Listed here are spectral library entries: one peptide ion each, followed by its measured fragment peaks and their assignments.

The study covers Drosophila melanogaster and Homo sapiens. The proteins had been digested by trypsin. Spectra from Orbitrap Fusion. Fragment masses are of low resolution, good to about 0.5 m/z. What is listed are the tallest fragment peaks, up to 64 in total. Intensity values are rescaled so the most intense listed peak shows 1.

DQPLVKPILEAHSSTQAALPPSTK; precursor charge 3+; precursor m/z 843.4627
529.2:1.000 = y(5)
762.6:0.486
244.1:0.330 = b(2)
924.6:0.319 = y(18)^2
799.4:0.266
530.2:0.248 = y(5) 13C
944.1:0.224 = b(18)^2
1000.6:0.204 = b(19)^2
988.7:0.202 = y(19)^2
1143.3:0.201 = y(22)^2
211.1:0.175
432.2:0.148 = y(4)
129.0:0.133 = y(1)-H2O
133.1:0.131
835.2:0.127
454.2:0.125 = b(4)
837.7:0.125 = precursor-H2O^3
756.6:0.120
310.1:0.118
401.2:0.115
945.0:0.111
879.5:0.107
908.9:0.107 = b(17)^2
811.4:0.106
341.1:0.096 = b(3)
662.9:0.095
784.3:0.092 = y(8)
751.5:0.092
228.2:0.090
935.5:0.088
763.3:0.087 = y(15)^2
1144.1:0.087
511.1:0.085
749.4:0.085 = b(14)-H2O^2
925.5:0.085
1038.6:0.084
698.2:0.084 = y(14)^2
642.2:0.080 = y(6)
1100.3:0.075
787.1:0.075
822.2:0.075
227.0:0.074 = b(2)-NH3
979.5:0.071
671.4:0.070 = b(12)^2
147.1:0.070 = y(1)
183.1:0.070
750.6:0.070
1013.6:0.069 = y(10)
248.1:0.068 = y(2)
438.2:0.067
1094.7:0.067 = y(21)^2
1187.6:0.067 = y(12)
834.1:0.066
693.1:0.066
831.9:0.065
543.3:0.065
754.3:0.065
878.7:0.064
870.5:0.063
890.4:0.062
864.6:0.062
889.2:0.062
531.2:0.061
553.2:0.060 = b(5)
ID confidence: secure, 99%

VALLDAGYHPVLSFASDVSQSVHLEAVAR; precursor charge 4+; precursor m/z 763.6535
886.1:1.000 = y(25)^3
961.5:0.673 = y(27)^3
924.0:0.598
171.1:0.405 = b(2)
1057.2:0.400
847.6:0.282 = y(24)^3
284.1:0.247 = b(3)
143.0:0.227 = a(2)
795.3:0.191 = y(7)
985.1:0.186 = y(28)^3
923.3:0.183
599.0:0.174 = y(11)^2
1056.3:0.167 = y(20)^2
750.7:0.161 = y(21)^3
749.5:0.157 = y(14)^2
887.2:0.123
544.3:0.117
1024.5:0.114
985.7:0.112
658.3:0.106 = y(6)
398.2:0.105 = y(7)^2 or y(4)-H2O
1058.0:0.105
199.1:0.104 = b(4)^2
981.5:0.104 = y(9)
187.1:0.101
848.4:0.099
239.1:0.098
958.5:0.097 = y(18)^2
648.4:0.097 = y(12)^2
616.2:0.094
217.2:0.093
1125.1:0.093 = y(21)^2
700.2:0.092
880.5:0.091
175.1:0.090 = y(1)
796.3:0.088 = y(7) 13C
824.4:0.087
962.6:0.087
545.2:0.084 = y(5)
784.9:0.081 = y(15)^2
285.0:0.078
894.4:0.077 = y(8)
1109.5:0.075 = y(10)
901.6:0.074
120.0:0.072 = immonium F
814.8:0.071
902.5:0.071
879.8:0.069
974.4:0.069
659.3:0.068
925.0:0.068
718.3:0.067
227.1:0.067
823.6:0.066 = y(23)^3
725.7:0.065
853.2:0.065
245.1:0.065
1040.0:0.064
940.3:0.064 = b(9)
928.2:0.063
547.1:0.062
1196.5:0.062 = y(11)
429.1:0.062
693.4:0.062
ID confidence: secure, 99%

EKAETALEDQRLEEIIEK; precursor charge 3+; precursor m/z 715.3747
944.2:1.000 = y(16)^2
709.7:0.917 = precursor-H2O^3
129.2:0.620 = y(1)-H2O
240.3:0.440 = b(2)-H2O
844.1:0.406 = y(14)^2
579.4:0.364 = y(9)^2
908.7:0.351 = y(15)^2
945.0:0.265
580.0:0.257
258.3:0.209 = b(2)
276.3:0.199 = y(2)
147.2:0.193 = y(1)
794.0:0.187
672.7:0.183 = y(17)^3
703.7:0.172
130.2:0.136
845.0:0.120
758.5:0.118
329.3:0.109 = b(3)
793.3:0.102 = y(13)^2
389.3:0.098 = y(3)
222.3:0.097
311.3:0.093 = b(3)-H2O
909.5:0.091
757.7:0.090 = b(13)^2
822.5:0.081
241.2:0.078
701.5:0.076 = y(11)^2
813.5:0.069
878.6:0.068 = b(15)^2
440.3:0.067 = b(4)-H2O
899.6:0.066
935.5:0.066
636.7:0.064
926.4:0.064
837.3:0.061
502.4:0.061 = y(4)
293.3:0.058
821.7:0.057
869.6:0.056
458.3:0.055 = b(4)
872.4:0.052
846.3:0.049
228.3:0.046
654.6:0.045
987.3:0.045
201.2:0.045
951.3:0.044
570.6:0.044
812.8:0.044
244.2:0.043
751.3:0.042
969.4:0.042
120.2:0.042
702.2:0.041
900.4:0.041
219.3:0.040
243.3:0.040
259.2:0.040
693.9:0.039
594.3:0.038
523.3:0.038
934.7:0.038
1013.4:0.037
ID confidence: secure, 99%